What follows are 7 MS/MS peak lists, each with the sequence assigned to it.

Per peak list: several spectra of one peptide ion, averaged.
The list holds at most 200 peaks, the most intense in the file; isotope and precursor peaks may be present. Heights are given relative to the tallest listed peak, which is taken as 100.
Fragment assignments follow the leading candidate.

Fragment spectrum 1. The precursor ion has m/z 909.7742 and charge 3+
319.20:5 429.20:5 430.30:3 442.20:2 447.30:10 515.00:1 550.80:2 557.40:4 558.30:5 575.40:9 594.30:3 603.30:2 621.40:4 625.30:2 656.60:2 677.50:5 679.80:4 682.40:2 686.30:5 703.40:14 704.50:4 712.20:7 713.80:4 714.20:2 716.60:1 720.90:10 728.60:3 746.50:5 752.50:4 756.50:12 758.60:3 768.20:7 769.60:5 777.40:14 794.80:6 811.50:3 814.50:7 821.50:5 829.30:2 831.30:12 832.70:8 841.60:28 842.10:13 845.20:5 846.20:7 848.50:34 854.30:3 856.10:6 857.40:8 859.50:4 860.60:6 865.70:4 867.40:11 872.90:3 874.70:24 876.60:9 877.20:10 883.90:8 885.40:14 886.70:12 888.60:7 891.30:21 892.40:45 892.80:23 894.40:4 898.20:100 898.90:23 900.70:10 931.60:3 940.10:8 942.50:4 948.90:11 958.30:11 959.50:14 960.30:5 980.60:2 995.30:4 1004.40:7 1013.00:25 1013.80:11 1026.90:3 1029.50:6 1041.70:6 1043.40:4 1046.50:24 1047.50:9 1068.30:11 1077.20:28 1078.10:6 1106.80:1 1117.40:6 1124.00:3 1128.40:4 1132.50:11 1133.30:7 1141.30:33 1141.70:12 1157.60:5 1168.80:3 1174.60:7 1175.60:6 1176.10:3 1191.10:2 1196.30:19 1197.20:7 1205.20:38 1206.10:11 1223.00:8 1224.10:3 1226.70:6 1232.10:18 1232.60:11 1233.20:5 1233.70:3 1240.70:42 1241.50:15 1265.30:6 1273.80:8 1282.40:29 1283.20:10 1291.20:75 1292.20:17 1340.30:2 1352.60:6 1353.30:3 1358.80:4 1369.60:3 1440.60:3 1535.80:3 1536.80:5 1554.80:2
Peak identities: 319.20 [y(3)] | 447.30 [y(4)] | 575.40 [y(5)] | 703.40 [y(6)] | 704.50 [y(6) M+1] | 720.90 [b(12)^2] | 756.50 [b(6)] | 777.40 [b(13)^2] | 831.30 [y(7)] | 841.60 [b(14)^2] | 867.40 [b(7)-NH3 or y(22)^3] | 885.40 [b(15)^2] | 940.10 [b(16)-H2O^2] | 948.90 [b(16)^2] | 959.50 [y(8)] | 1013.00 [b(17)^2] | 1046.50 [y(9)] | 1047.50 [y(9) M+1] | 1068.30 [b(18)-H2O^2] | 1077.20 [b(18)^2] | 1141.30 [b(19)^2] | 1174.60 [y(10)] | 1175.60 [y(10) M+1] | 1196.30 [b(20)-H2O^2] | 1205.20 [b(20)^2] | 1240.70 [b(21)^2 or b(10)] | 1282.40 [b(22)-H2O^2] | 1291.20 [b(22)^2] | 1358.80 [y(12)] | 1369.60 [b(11)] | 1440.60 [b(12)]
Suggested sequence: QSQQHFQQDIEALQSQQQQQATK
Assignment confidence: very high
Molecular formula: C113H179N37O42
Theoretical neutral mass: 2726.3008 Da
Bonds covered: 12 of 22
From protein: Protein sak1 (sak1, P48383)
Residues the ladder does not order: Q1-F6, Q7-E11, A21-T22

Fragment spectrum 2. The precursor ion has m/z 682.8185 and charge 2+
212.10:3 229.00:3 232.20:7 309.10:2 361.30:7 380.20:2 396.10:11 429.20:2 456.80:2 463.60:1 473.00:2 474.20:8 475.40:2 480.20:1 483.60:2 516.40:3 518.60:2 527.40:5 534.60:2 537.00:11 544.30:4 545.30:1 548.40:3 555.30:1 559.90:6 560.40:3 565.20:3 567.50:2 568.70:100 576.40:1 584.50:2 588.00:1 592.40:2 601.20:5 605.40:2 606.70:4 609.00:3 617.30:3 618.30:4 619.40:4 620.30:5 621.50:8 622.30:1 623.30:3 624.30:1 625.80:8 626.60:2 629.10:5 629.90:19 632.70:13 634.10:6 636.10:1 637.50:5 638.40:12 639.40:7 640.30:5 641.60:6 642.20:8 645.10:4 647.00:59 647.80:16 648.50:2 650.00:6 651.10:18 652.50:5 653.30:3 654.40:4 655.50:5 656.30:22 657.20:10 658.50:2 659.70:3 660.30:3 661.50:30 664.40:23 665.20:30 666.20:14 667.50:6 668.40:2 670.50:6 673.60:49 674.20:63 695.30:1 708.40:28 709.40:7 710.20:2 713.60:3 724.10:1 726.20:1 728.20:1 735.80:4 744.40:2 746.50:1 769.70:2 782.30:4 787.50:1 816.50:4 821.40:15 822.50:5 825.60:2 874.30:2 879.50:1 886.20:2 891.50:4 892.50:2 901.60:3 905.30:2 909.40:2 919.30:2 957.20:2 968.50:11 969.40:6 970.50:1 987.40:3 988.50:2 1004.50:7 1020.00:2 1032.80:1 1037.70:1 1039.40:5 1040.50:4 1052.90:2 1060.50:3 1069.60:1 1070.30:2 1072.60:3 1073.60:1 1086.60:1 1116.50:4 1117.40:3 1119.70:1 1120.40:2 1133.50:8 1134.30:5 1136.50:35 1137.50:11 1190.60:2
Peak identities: 212.10 [b(2)-NH3] | 229.00 [b(2)] | 232.20 [y(2)] | 361.30 [y(3)] | 380.20 [b(4)-NH3] | 474.20 [y(4)] | 475.40 [y(4) M+1] | 544.30 [b(5)] | 545.30 [b(5) M+1] | 568.70 [y(10)^2] | 674.20 [precursor-H2O^2] | 708.40 [y(6)] | 709.40 [y(6) M+1] | 744.40 [b(7)] | 821.40 [y(7)] | 822.50 [y(7) M+1] | 874.30 [b(8)-NH3] | 891.50 [b(8)] | 892.50 [b(8) M+1] | 968.50 [y(8)] | 969.40 [y(8) M+1] | 987.40 [b(9)-NH3] | 988.50 [b(9)-NH3 M+1] | 1004.50 [b(9)] | 1039.40 [y(9)] | 1040.50 [y(9) M+1] | 1116.50 [b(10)-NH3] | 1117.40 [b(10)-NH3 M+1] | 1133.50 [b(10)] | 1134.30 [b(10) M+1] | 1136.50 [y(10)] | 1137.50 [y(10) M+1] | 1190.60 [b(11)]
Suggested sequence: NNPAM[+15.9949]LSM[+15.9949]IEGR
Assignment confidence: very high
Molecular formula: C54H93N17O20S2
Theoretical neutral mass: 1363.6224 Da
Bonds covered: 10 of 11
From protein: Putative nucleosome assembly protein C2D10.11C (SPBC2D10.11c, P78920)
Residues the ladder does not order: none

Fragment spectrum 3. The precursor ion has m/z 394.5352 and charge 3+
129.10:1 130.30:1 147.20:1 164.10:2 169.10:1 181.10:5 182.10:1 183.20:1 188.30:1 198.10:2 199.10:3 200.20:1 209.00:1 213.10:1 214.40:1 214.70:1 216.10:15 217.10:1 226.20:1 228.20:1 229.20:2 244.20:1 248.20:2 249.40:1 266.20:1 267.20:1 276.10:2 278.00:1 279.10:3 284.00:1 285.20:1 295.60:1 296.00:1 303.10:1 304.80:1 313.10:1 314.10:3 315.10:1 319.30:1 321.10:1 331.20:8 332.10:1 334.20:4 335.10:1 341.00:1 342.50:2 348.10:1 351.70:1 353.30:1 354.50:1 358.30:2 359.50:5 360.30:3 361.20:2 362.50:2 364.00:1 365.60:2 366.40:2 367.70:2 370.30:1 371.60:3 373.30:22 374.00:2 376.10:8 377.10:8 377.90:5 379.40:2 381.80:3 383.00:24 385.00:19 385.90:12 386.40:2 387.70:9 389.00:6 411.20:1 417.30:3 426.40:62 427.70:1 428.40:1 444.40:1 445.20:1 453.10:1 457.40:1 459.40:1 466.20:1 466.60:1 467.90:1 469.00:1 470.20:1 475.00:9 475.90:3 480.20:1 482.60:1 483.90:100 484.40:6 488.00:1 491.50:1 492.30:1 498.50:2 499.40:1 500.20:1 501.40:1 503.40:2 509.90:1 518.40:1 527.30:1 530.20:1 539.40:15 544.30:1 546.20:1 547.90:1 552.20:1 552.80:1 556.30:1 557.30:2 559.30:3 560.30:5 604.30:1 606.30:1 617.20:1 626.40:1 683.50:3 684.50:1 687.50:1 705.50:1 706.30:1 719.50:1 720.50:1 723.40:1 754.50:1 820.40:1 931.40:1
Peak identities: 181.10 [y(3)^2] | 199.10 [b(2)-NH3] | 216.10 [b(2)] | 331.20 [b(3)] | 417.30 [y(8)-H2O^2] | 426.40 [y(8)^2] | 475.00 [y(9)-H2O^2] | 483.90 [y(9)^2] | 498.50 [y(4)] | 499.40 [y(4) M+1] | 683.50 [y(6)] | 684.50 [y(6) M+1]
Suggested sequence: SQDPAGQHLTK
Assignment confidence: very high
Molecular formula: C49H80N16O18
Theoretical neutral mass: 1180.5836 Da
Bonds covered: 5 of 10
From protein: Multiprotein-bridging factor 1 (mbf1, O94700)
Residues the ladder does not order: S1-Q2, P4-A5, G6-Q7, L9-K11

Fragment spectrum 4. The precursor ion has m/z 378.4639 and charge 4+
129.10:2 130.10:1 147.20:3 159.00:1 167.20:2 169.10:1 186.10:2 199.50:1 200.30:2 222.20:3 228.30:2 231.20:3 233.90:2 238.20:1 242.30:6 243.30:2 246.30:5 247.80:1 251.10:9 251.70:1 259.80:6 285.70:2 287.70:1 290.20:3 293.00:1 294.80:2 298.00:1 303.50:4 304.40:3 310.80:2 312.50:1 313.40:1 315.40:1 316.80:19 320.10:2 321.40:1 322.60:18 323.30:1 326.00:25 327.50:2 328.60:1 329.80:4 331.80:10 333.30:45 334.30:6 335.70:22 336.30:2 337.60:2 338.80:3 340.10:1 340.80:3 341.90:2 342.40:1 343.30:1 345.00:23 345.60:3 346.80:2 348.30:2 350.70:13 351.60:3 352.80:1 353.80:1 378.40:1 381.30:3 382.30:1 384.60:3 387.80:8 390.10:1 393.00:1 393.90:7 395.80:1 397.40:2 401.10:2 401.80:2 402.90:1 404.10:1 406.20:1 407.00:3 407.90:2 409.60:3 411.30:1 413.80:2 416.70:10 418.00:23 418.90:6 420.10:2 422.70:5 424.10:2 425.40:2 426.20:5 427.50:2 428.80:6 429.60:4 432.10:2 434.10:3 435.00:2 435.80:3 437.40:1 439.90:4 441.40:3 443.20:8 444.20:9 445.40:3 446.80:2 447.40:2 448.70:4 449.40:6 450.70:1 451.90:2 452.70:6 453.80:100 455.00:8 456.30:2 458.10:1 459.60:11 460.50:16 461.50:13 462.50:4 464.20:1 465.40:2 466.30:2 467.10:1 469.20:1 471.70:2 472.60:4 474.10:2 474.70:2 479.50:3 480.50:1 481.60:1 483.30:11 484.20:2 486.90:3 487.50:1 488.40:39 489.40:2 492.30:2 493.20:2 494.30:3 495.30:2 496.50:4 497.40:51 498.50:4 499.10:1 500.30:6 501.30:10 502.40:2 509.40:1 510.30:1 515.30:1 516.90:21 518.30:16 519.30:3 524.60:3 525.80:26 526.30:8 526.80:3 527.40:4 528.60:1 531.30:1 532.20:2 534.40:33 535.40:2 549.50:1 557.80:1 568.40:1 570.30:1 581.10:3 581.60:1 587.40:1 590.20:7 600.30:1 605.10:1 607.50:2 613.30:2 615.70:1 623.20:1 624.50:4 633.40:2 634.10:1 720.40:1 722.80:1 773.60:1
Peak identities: 147.20 [y(1)] | 246.30 [y(2)] | 333.30 [y(3)] | 453.80 [b(8)^2] | 488.40 [b(9)-H2O^2] | 494.30 [b(4)] | 497.40 [b(9)^2] | 501.30 [y(5)-NH3] | 502.40 [y(5)-NH3 M+1] | 516.90 [b(10)-H2O^2] | 518.30 [y(5)] | 519.30 [y(5) M+1] | 525.80 [b(10)^2]
Suggested sequence: ISRHIIDASGQSVK
Assignment confidence: very high
Molecular formula: C64H111N21O21
Theoretical neutral mass: 1509.8263 Da
Bonds covered: 7 of 13
From protein: Protein psi1 (psi1, Q09912)
Residues the ladder does not order: I1-H4, I5-A8

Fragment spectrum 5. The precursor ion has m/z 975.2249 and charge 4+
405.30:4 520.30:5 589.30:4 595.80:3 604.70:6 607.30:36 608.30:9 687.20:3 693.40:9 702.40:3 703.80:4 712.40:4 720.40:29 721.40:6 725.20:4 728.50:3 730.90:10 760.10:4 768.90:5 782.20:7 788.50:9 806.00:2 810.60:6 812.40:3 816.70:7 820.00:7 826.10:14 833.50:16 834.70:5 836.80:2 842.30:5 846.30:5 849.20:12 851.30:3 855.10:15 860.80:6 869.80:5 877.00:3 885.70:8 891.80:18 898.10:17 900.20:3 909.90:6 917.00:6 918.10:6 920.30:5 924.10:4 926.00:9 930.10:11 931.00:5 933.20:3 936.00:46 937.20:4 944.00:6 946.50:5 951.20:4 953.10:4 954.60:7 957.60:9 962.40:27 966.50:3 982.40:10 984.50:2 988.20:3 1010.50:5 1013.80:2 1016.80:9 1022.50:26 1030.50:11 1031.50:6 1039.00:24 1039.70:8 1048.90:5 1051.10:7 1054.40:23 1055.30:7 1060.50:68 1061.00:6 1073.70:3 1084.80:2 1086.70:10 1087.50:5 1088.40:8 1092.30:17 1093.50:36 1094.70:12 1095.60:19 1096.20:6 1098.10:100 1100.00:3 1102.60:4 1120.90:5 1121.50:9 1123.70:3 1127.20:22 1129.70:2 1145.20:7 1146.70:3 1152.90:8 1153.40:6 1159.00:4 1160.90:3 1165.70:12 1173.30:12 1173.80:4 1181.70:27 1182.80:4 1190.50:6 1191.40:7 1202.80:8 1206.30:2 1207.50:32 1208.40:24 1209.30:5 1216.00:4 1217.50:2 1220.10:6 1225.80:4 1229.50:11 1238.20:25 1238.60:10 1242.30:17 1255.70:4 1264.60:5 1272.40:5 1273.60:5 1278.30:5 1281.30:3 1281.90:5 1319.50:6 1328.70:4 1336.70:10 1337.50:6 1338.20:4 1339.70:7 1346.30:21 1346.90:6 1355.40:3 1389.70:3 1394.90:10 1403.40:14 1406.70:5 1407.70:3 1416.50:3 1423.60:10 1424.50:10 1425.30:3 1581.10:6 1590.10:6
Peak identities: 405.30 [y(3)] | 520.30 [y(4)] | 589.30 [y(5)-H2O] | 607.30 [y(5)] | 608.30 [y(5) M+1] | 702.40 [y(6)-H2O] | 720.40 [y(6)] | 721.40 [y(6) M+1] | 730.90 [b(20)^3] | 826.10 [b(23)^3] | 833.50 [y(7)] | 855.10 [y(15)^2 or b(24)^3] | 898.10 [b(25)^3] | 926.00 [b(17)^2] | 936.00 [b(26)^3] | 982.40 [b(18)^2] | 1039.00 [b(19)^2] | 1060.50 [b(29)^3] | 1086.70 [b(20)-H2O^2] | 1093.50 [y(9)] | 1094.70 [y(9) M+1] | 1095.60 [b(20)^2] | 1098.10 [b(30)^3] | 1127.20 [b(31)^3] | 1181.70 [b(22)^2] | 1207.50 [y(10)] | 1208.40 [y(10) M+1] | 1238.20 [b(23)^2] | 1242.30 [b(34)^3] | 1336.70 [y(11)] | 1337.50 [y(11) M+1] | 1346.30 [b(25)^2] | 1403.40 [b(26)^2] | 1406.70 [y(12)-NH3] | 1407.70 [y(12)-NH3 M+1] | 1423.60 [y(12)] | 1424.50 [y(12) M+1]
Suggested sequence: QSVVVDHFNHAEGSDDIILLDGISENPYIISDETR
Assignment confidence: very high
Molecular formula: C169H261N45O61
Theoretical neutral mass: 3896.8705 Da
Bonds covered: 15 of 34
From protein: Dolichyl-diphosphooligosaccharide--protein glycosyltransferase subunit wbp1 (wbp1, O59866)
Residues the ladder does not order: Q1-I17, D21-G22, P27-Y28, E33-T34

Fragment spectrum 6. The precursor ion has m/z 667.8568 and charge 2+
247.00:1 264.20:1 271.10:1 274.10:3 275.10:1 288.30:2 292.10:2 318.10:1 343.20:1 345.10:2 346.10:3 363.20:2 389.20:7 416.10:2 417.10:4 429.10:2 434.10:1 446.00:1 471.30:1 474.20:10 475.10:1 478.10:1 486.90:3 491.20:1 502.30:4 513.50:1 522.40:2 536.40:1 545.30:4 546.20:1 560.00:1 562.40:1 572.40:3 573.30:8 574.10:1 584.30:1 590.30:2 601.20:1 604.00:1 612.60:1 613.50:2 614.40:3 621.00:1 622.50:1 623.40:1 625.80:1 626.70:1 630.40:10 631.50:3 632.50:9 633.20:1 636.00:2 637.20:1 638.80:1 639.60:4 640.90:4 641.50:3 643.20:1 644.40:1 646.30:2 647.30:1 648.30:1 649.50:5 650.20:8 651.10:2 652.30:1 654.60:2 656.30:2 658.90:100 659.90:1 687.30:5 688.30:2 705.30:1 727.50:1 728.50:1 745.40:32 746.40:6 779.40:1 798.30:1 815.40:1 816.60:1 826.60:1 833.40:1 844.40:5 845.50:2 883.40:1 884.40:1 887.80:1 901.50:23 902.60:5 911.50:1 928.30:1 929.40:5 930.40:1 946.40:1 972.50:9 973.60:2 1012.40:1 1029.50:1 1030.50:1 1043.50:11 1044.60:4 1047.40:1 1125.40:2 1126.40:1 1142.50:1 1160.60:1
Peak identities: 274.10 [b(2)-H2O] | 288.30 [y(2)] | 345.10 [b(3)-H2O] | 346.10 [b(3)-NH3] | 363.20 [b(3)] | 389.20 [y(3)] | 416.10 [b(4)-H2O] | 417.10 [b(4)-NH3] | 474.20 [b(5)-NH3] | 475.10 [b(5)-NH3 M+1] | 486.90 [y(9)^2] | 502.30 [y(4)] | 522.40 [y(10)^2] | 573.30 [b(6)-NH3] | 590.30 [b(6)] | 630.40 [y(5)] | 631.50 [y(5) M+1] | 658.90 [precursor-H2O^2] | 687.30 [b(7)-H2O] | 745.40 [y(6)] | 746.40 [y(6) M+1] | 844.40 [y(7)] | 845.50 [y(7) M+1] | 901.50 [y(8)] | 902.60 [y(8) M+1] | 929.40 [b(9)-NH3] | 930.40 [b(9)-NH3 M+1] | 972.50 [y(9)] | 973.60 [y(9) M+1] | 1043.50 [y(10)] | 1044.60 [y(10) M+1]
Suggested sequence: QYAAGVDQLTLR
Assignment confidence: very high
Molecular formula: C58H95N17O19
Theoretical neutral mass: 1333.6990 Da
Bonds covered: 9 of 11
From protein: Bifunctional purine biosynthesis protein ade10 (ade10, O74928)
Residues the ladder does not order: Q1-Y2, L11-R12

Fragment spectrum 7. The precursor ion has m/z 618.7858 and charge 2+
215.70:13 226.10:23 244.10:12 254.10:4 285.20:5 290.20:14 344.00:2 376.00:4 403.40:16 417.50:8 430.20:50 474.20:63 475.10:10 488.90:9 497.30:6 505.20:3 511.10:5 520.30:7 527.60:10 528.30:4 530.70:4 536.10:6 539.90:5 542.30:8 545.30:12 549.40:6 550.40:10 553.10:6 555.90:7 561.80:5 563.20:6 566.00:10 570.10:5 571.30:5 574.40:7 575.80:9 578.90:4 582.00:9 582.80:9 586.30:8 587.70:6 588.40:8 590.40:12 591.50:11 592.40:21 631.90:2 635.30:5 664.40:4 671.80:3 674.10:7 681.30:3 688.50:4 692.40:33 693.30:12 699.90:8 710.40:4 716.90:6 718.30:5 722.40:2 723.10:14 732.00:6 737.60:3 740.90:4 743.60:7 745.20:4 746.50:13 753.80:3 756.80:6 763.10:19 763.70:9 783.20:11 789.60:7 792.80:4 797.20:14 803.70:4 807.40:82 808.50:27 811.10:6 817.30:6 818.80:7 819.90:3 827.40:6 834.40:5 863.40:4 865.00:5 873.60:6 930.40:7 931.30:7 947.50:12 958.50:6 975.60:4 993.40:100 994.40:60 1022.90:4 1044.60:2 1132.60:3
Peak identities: 226.10 [b(2)-H2O] | 244.10 [b(2)] | 290.20 [y(2)] | 403.40 [y(3)] | 430.20 [b(3)] | 474.20 [y(4)] | 475.10 [y(4) M+1] | 545.30 [b(4)] | 692.40 [y(6)] | 693.30 [y(6) M+1] | 807.40 [y(7)] | 808.50 [y(7) M+1] | 817.30 [b(7)-NH3] | 834.40 [b(7)] | 930.40 [b(8)-NH3] | 947.50 [b(8)] | 993.40 [y(8)] | 994.40 [y(8) M+1]
Suggested sequence: NEWDAFALDR
Assignment confidence: very high
Molecular formula: C55H77N15O18
Theoretical neutral mass: 1235.5571 Da
Bonds covered: 6 of 9
From protein: Protein dom34 (dom34, Q9USL5)
Residues the ladder does not order: N1-E2, A5-F6, D9-R10

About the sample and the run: The sample derives from Schizosaccharomyces pombe. Fragmentation by CID. Fragment m/z values are accurate only to about 0.5.